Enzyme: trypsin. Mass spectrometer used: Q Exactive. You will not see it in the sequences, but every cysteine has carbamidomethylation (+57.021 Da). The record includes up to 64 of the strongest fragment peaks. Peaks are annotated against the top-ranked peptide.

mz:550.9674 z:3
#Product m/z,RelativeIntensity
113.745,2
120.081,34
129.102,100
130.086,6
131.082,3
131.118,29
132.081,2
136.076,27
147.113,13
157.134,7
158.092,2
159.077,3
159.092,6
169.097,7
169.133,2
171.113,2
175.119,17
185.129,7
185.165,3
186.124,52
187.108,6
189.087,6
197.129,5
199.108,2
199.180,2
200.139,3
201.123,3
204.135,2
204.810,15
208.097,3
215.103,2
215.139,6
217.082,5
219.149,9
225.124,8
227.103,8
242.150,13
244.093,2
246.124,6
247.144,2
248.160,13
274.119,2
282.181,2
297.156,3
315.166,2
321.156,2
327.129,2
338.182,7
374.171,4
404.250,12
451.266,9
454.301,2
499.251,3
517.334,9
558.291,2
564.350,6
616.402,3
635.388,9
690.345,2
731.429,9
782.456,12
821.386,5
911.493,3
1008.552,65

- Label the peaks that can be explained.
  175.119: y1 +R | 338.182: y2 +Y | 451.266: y3 +L | 564.350: y4 +L | 635.388: y5 +A | 782.456: y6 +F | 911.493: y7 +E | 1008.552: y8 +P | 242.150: b2 +IQ | 158.092: y1-NH3 | 321.156: y2-NH3 | 225.124: b2-NH3 | 297.156: internal-EGK-H2O | 315.166: internal-EGK | 374.171: internal-PEF | 558.291: internal-PEFAL | 120.081: immonium F | 136.076: immonium Y

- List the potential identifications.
  IQSEGKPEFALLYR [99%]

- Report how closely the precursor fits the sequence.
  m/z calculated: 550.9665. Resulting error: +1.6 ppm.